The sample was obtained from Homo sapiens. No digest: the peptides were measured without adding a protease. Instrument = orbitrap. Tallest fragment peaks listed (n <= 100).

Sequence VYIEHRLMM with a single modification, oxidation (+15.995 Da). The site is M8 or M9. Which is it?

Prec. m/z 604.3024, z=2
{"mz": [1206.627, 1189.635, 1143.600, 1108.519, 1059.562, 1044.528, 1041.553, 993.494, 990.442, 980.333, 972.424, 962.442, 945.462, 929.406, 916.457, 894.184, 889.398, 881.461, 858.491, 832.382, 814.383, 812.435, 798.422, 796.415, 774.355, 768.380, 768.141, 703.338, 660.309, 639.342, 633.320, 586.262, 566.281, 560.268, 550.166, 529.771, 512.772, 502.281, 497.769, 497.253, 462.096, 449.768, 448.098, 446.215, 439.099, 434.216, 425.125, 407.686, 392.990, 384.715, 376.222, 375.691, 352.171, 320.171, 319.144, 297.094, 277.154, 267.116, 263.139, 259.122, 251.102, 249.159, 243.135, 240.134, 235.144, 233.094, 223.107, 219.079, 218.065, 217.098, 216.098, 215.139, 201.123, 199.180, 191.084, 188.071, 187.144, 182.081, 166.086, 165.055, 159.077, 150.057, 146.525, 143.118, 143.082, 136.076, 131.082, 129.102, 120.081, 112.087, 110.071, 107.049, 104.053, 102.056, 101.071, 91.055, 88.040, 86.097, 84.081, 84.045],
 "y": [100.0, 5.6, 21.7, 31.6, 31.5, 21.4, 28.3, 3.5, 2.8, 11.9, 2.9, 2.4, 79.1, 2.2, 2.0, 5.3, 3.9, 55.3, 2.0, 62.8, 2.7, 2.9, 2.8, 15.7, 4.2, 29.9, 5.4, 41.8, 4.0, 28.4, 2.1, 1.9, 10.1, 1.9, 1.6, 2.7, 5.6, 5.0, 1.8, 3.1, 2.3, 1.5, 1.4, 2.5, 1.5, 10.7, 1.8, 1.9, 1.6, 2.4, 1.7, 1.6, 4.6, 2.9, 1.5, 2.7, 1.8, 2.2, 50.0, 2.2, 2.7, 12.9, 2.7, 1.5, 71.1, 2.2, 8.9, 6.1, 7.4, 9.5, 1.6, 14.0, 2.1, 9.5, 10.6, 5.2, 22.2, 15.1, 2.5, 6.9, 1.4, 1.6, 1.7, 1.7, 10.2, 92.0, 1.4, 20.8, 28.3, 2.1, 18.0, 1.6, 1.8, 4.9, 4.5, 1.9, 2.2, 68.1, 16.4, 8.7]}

Supporting ion data: y1 at 150.057 and b8(2+) at 529.771. Fit: M8, not M9. The modification is assigned to M8: VYIEHRLM[+15.9949]M.

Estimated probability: 99%
Peak assignments:
84.045  imm(E-H2O)
86.097  imm(L/I)
102.056  imm(E)
104.053  imm(M)
110.071  imm(H)
112.087  imm(R-NH3)
136.076  imm(Y)
150.057  y1
215.139  int IE-CO
233.094  y2-CH4SO
235.144  a2
243.135  int IE
249.159  int YI-CO
263.139  b2
277.154  int YI
297.094  y2
320.171  y5-CH4SO(2+)
352.171  y5(2+)
376.222  b3
407.686  y6-H2O(2+)
502.281  y4-CH4SO
529.771  b8(2+)
566.281  y4
639.342  y5-CH4SO
703.338  y5
768.380  y6-CH4SO
798.422  b6
832.382  y6
881.461  y7-CH4SO
945.462  y7
1044.528  y8-CH4SO
1108.519  y8